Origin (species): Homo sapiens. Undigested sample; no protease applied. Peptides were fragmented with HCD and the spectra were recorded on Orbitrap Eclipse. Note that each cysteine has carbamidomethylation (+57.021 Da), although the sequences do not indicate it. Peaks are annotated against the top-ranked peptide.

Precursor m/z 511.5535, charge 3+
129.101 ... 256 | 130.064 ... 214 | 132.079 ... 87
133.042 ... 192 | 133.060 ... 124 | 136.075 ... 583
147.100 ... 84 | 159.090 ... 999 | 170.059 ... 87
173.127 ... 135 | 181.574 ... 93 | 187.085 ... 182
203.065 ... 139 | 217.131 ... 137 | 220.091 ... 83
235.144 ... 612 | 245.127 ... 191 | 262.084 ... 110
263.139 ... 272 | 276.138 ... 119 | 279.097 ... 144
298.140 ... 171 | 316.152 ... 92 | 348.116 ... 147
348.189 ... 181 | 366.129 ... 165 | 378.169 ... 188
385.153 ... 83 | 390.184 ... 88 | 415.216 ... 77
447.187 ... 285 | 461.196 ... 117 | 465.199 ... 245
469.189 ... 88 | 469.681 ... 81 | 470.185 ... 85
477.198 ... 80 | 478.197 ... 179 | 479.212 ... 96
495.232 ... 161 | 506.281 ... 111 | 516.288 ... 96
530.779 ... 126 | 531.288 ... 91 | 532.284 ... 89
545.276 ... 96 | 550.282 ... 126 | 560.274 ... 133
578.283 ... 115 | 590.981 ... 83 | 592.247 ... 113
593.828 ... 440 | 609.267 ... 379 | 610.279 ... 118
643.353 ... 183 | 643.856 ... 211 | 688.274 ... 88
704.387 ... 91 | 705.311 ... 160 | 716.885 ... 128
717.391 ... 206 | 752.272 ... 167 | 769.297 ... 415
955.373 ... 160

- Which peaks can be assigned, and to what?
  * 133.06 = y1 +N
* 220.09 = y2 +S
* 348.19 = y3 +K
* 495.23 = y4 +M[+15.9949]
* 609.27 = y5 +N
* 769.30 = y6 +C
* 385.15 = y6²⁺
* 955.37 = y7 +W
* 478.20 = y7²⁺
* 263.14 = b2 +VY
* 378.17 = b3 +D
* 465.20 = b4 +S
* 578.28 = b5 +I
* 203.07 = y2-NH3
* 592.25 = y5-NH3
* 752.27 = y6-NH3
* 469.19 = y7-H2O²⁺
* 469.68 = y7-NH3²⁺
* 245.13 = b2-H2O
* 447.19 = b4-H2O
* 560.27 = b5-H2O
* 235.14 = a2
* 262.08 = int NM[+15.9949]
* 276.14 = int M[+15.9949]K
* 279.10 = int YD
* 298.14 = int DSI-H2O
* 316.15 = int DSI
* 366.13 = int YDS
* 390.18 = int NM[+15.9949]K
* 479.21 = int YDSI
* 133.04 = immonium C(cam)
* 136.08 = immonium Y
* 159.09 = immonium W
* 470.19 = y7-NH3²⁺ isotope

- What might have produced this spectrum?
  1. VYDSIWCNM[+15.9949]KSN, probability 0.99

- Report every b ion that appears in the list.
  b2, b3, b4 and b5.

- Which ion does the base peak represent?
  The peak at m/z 159.090 belongs to immonium W, i.e. the immonium ion of tryptophan.